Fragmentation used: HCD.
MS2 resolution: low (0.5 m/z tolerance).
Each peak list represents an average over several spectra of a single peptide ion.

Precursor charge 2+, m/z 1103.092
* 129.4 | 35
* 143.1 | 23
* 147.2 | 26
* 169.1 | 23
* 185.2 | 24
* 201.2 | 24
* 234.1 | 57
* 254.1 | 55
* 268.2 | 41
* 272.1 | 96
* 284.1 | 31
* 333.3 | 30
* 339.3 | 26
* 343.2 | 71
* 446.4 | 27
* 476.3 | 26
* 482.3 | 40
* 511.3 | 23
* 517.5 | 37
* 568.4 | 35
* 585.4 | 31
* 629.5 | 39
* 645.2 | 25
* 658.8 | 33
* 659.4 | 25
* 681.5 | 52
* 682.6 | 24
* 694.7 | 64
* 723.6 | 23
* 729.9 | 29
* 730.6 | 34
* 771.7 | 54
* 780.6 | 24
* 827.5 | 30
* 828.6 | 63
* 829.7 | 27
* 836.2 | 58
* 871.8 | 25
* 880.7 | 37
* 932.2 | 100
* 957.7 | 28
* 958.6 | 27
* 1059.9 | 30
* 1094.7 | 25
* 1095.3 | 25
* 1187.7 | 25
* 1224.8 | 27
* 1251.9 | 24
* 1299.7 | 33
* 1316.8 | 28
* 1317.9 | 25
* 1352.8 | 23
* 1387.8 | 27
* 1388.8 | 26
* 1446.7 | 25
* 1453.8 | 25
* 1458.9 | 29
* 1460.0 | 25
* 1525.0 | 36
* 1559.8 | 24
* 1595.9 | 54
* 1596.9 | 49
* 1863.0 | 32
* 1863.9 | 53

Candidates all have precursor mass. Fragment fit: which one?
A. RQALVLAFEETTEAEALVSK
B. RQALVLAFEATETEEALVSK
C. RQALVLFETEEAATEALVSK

Answer: C
Matched b and y ions stand at 13 for A, 12 for B and 20 for C.

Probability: 0.99
Ion assignments:
147.2	y1
234.1	y2
268.2	b2-NH3
333.3	y3
339.3	b3-NH3
446.4	y4
517.5	y5
568.4	b5
681.5	b6
682.6	b6 iso1
694.7	b12 2+
729.9	b13 2+
780.6	b14 2+
828.6	b7
829.7	b7 iso1
880.7	b16 2+
957.7	b8
1187.7	b10
1299.7	b11-NH3
1316.8	b11
1317.9	b11 iso1
1387.8	b12
1388.8	b12 iso1
1458.9	b13
1460.0	b13 iso1
1525.0	y14
1559.8	b14